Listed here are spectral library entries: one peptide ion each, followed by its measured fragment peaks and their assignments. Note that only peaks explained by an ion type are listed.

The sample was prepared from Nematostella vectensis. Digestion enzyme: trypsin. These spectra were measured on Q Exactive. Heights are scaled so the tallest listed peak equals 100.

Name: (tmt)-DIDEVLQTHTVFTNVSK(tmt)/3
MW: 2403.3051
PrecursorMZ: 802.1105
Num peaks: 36
101.07 10 Imm-Q
110.07 100 Imm-H
120.08 8 Imm-F
201.12 3 int. TV
211.12 10 int. TH-CO
221.10 9 int. TH-H2O
230.17 40 tag ion
239.11 16 int. TH
242.15 7 int. LQ
345.20 10 b1
376.27 23 y1
463.31 40 y2
562.37 12 y3
573.31 19 b3
676.42 20 y4
702.35 31 b4
777.46 30 y5
914.50 35 b6
924.53 48 y6
1014.56 4 a7
1023.60 22 y7
1042.56 22 b7
1124.65 20 y8
1143.60 23 b8
1243.70 7 y9-H2O
1252.67 11 a9
1261.70 5 y9
1262.65 8 b9-H2O
1280.67 12 b9
1353.71 9 a10
1363.70 34 b10-H2O
1381.71 24 b10
1462.77 13 b11-H2O
1480.77 3 b11
1627.85 6 b12
1710.88 5 b13-H2O
Confidence in the match: 99%

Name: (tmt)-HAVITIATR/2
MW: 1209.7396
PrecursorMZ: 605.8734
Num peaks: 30
110.07 15 Imm-H
112.09 6 Imm-R-NH3
158.09 8 y1-NH3
175.12 41 y1
230.17 100 tag ion
259.14 7 y2-NH3
276.17 3 y2
325.71 4 b4++
330.18 5 y3-NH3
339.23 13 a1
347.20 3 y3
367.23 44 b1
376.24 10 b5++
410.27 3 a2
423.77 5 b6-H2O++
438.26 19 b2
460.29 3 y4
509.34 3 a3
537.33 20 b3
561.33 5 y5
596.87 5 parent-H2O++
650.42 12 b4
674.42 10 y6
733.45 11 b5-H2O
751.46 13 b5
773.48 17 y7
844.52 40 y8
846.54 6 b6-H2O
864.55 6 b6
935.58 6 b7
Confidence in the match: 90%

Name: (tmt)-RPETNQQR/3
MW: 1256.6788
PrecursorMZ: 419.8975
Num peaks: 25
101.07 25 Imm-Q
112.09 31 Imm-R-NH3
175.12 100 y1
230.17 15 tag ion
286.15 9 y2-NH3
386.27 22 b1
413.90 14 parent-H2O+++
431.23 24 y3
466.30 12 b2-NH3
528.25 16 y4-NH3
545.28 31 y4
584.37 20 a3
595.34 24 b3-NH3
612.36 24 b3
629.30 6 y5-NH3
646.32 25 y5
685.42 12 a4
696.38 9 b4-NH3
713.41 9 b4
872.42 35 y7
927.52 47 a6
955.51 38 b6
1055.58 15 a7
1066.55 9 b7-NH3
1083.57 19 b7
Confidence in the match: 90%

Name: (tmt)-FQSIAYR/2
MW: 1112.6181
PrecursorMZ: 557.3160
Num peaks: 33
101.07 4 Imm-Q
112.09 13 Imm-R-NH3
120.08 9 Imm-F
136.08 61 Imm-Y
157.11 3 y1-H2O
158.09 25 y1-NH3
175.12 100 y1
216.10 4 int. QS
230.17 73 tag ion
235.11 7 int. AY
321.15 26 y2-NH3
329.18 3 int. QSI
338.18 6 y2
349.24 10 a1
377.24 18 b1
392.19 10 y3-NH3
409.22 7 y3
477.30 3 a2
505.30 18 b2
522.30 4 y4
564.33 8 a3
574.32 13 b3-H2O
592.33 50 b3
609.33 11 y5
677.41 13 a4
687.40 8 b4-H2O
705.41 39 b4
719.38 3 y6-H2O
737.39 17 y6
748.45 4 a5
776.45 49 b5
911.51 4 a6
939.50 5 b6
Confidence in the match: 99%